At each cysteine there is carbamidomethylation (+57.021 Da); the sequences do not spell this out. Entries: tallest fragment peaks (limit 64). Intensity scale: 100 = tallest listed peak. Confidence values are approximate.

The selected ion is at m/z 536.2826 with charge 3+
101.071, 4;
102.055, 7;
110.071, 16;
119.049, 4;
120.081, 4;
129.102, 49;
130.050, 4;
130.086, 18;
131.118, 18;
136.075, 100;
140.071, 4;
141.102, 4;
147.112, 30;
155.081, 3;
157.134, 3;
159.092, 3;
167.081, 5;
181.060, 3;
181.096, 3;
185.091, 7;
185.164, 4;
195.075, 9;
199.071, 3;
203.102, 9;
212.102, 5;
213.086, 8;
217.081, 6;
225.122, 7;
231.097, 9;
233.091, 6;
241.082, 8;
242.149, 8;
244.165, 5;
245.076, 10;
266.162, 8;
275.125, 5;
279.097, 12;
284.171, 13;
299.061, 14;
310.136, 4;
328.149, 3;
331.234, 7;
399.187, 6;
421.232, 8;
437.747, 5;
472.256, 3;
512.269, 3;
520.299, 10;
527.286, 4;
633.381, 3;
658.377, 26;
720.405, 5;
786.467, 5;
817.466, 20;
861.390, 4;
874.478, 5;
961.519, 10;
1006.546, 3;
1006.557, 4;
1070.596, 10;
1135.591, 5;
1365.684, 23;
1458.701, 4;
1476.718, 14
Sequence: IQTEEGYKPTEALK
Probability correct: 99%
PTMs: none
Chemical formula: C71H115N17O25
Calculated mass: 1605.8250 Da
Precursor error: +0.6 ppm
Share of listed intensity explained: 51%
Bonds covered: 7 of 13
Protein match: DNA-directed RNA polymerase II core subunit (DASC09_025870, A0AAV5QKE4)
Location: 75-88
Measured neutral mass: 1605.826 Da
Order not shown by the fragments: I1-Q2, T3-E4, G6-Y7, P9-E11, A12-L13
Explained peaks:
m/z 101.07: immonium Q
m/z 102.06: immonium E
m/z 129.10: y1-H2O
m/z 130.09: y1-NH3
m/z 136.08: immonium Y
m/z 147.11: y1
m/z 225.12: b2-NH3
m/z 242.15: b2
m/z 310.14: PTE-H2O internal
m/z 328.15: PTE internal
m/z 331.23: y3
m/z 399.19: PTEA internal
m/z 512.27: PTEAL internal
m/z 658.38: y6
m/z 786.47: y7
m/z 1006.56: y9
m/z 1135.59: y10
m/z 1365.68: y12
m/z 1476.72: y13-NH3

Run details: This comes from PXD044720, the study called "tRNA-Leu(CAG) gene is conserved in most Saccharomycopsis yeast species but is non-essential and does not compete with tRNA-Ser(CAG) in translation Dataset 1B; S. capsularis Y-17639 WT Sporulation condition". The sample under study is from Saccharomycopsis capsularis. Recorded for this sample: strain: Y-17639; genotype: wild type; material: cells; medium: YM agar; time: 24 days; condition: sporulation. Protease for the digest: trypsin. Measurements were performed with Q Exactive as the instrument. The peak lists were processed by MaxQuant, which moves fragments of known charge to their 1+ m/z.